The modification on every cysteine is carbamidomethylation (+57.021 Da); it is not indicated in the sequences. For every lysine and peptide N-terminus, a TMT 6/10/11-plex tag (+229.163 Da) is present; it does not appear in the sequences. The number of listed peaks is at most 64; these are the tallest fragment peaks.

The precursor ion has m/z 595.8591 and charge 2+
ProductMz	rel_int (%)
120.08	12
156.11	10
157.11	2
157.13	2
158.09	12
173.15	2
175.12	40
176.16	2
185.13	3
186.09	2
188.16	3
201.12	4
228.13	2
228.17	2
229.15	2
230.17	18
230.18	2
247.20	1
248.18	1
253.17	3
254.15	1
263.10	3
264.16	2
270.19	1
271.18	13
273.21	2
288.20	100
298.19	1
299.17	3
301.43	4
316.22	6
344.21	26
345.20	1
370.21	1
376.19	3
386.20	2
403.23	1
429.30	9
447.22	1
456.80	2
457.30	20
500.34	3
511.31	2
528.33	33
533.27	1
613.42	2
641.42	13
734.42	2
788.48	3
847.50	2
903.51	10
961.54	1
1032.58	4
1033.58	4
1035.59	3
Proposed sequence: NLAIFDLR
Confidence: 99%
Precursor mass error: +1.2 ppm; Matched intensity: 84%; Bond coverage: 7 of 7; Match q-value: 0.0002; Organism: Mus musculus; Precursor neutral mass: 1189.704 Da; Order taken from the database: none
Annotation:
* 120.08 = imm(F)
* 157.11 = y_1-H2O
* 157.13 = int(LA-CO)
* 158.09 = y_1-NH3
* 175.12 = y_1
* 185.13 = int(LA)
* 230.17 = intact tag
* 263.10 = int(FD)
* 270.19 = y_2-H2O
* 271.18 = y_2-NH3
* 288.20 = y_2
* 316.22 = a_1
* 344.21 = b_1
* 376.19 = int(IFD)
* 386.20 = y_3-NH3
* 403.23 = y_3
* 429.30 = a_2
* 447.22 = int(AIFD)
* 457.30 = b_2
* 500.34 = a_3
* 511.31 = b_3-NH3
* 528.33 = b_3
* 533.27 = y_4-NH3
* 613.42 = a_4
* 641.42 = b_4
* 734.42 = y_6
* 788.48 = b_5
* 847.50 = y_7
* 903.51 = b_6

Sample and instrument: Sample from Mus musculus. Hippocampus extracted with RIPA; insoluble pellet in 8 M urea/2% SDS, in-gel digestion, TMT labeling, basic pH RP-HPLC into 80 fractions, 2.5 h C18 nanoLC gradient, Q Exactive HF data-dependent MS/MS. Recorded for this sample: run type: fraction series; material: hippocampus; time: 12 months of age; extract: RIPA-insoluble fraction (8 M urea, 2% SDS); tmt mix: wild type and N40K transgenic; fraction: 28. Digestion protease: trypsin. Which instrument and fragmentation? Q Exactive HF and HCD.